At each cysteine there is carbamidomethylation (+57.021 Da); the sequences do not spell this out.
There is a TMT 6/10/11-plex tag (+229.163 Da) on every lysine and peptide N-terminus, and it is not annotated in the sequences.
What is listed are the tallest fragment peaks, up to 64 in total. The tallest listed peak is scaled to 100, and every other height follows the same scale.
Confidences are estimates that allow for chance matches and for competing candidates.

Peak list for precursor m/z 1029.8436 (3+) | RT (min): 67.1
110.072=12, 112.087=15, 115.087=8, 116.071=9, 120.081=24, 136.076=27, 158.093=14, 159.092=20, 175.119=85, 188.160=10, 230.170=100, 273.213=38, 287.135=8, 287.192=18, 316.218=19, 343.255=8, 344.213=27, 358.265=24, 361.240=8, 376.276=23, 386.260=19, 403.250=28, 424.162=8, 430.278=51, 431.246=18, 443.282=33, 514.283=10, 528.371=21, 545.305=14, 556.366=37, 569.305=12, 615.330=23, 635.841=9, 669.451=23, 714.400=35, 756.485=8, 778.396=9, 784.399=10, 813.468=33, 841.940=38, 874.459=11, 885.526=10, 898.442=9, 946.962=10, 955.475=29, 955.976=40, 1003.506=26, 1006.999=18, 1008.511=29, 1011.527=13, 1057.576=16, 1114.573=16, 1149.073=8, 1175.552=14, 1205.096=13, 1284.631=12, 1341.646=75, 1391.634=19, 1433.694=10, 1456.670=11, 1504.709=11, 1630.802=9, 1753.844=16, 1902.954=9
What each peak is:
y1 +R: 175.119
y6: 784.399
y7 +N: 898.442
y8 +I: 1011.527
y11 +GSE: 1284.631
y12 +G: 1341.646
y13 +D: 1456.670
y16 +PTV: 1753.844
y17^2+ +R: 955.475
y21^2+: 1205.096
b1 +N: 344.213
b2 +S: 431.246
b5 +M[Oxidation]TV: 778.396
y1-NH3: 158.093
y2-NH3: 287.135
y17-NH3^2+: 946.962
b3-CH4SO: 514.283
b4-CH4SO: 615.330
b5-CH4SO: 714.400
b6-CH4SO: 813.468
b8-CH4SO: 1114.573
a1: 316.218
a2: 403.250
precursor-CH4SO^3+: 1008.511
imm(R-NH3): 112.087
imm(F): 120.081
imm(Y): 136.076
imm(W): 159.092
intact tag: 230.170
y17^2+ iso1: 955.976
Best match: NSM[Oxidation]TVVWDRPTVDGGSEINGYFLER - 98%
Chemical formula: C132[13C]4H208N35[15N]O44S | Calculated monoisotopic mass: 3086.4970 Da | Error: +3.9 ppm | Bond coverage: 13 of 24 | Protein's organism: Mus musculus | Neutral mass: 3086.509 Da

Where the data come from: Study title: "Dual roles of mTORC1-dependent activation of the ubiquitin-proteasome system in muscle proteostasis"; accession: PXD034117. Organism: Mus musculus. Conditions of this sample: material: skeletal muscle. Cleaved with trypsin. Source instrument: Q Exactive HF.